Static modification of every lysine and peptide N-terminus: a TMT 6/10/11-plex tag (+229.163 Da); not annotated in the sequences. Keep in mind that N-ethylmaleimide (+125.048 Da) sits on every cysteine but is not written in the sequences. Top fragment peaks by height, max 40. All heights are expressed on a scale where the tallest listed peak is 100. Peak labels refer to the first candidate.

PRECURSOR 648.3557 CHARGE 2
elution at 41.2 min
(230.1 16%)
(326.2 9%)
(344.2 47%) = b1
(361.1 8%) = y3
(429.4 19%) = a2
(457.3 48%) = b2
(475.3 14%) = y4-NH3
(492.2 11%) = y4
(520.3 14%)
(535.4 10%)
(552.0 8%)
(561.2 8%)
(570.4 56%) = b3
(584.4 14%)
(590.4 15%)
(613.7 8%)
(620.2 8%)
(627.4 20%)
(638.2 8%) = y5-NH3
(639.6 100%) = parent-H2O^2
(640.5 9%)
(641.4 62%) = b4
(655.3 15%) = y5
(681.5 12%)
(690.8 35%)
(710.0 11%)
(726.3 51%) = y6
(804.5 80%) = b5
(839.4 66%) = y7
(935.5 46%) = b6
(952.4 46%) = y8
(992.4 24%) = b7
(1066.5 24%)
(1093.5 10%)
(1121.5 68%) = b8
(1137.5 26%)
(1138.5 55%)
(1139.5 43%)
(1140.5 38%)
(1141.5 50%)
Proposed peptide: NLLAYMGER (99%)
Modified residues: only the fixed ones | Molecular formula: C54[13C]4H95N14[15N]O16S | Mass error: +4.8 ppm | Explained intensity: 64% | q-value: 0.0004 | Species: Mus musculus | Observed mass: 1294.697 Da

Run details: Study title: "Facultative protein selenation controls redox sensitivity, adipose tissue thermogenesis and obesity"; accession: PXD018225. The sample material stems from Mus musculus. enzyme=trypsin. Mass spectrometer: LTQ Orbitrap Velos. Fragmentation method: CID. Fragments were measured at unit resolution, so match them within 0.5 m/z.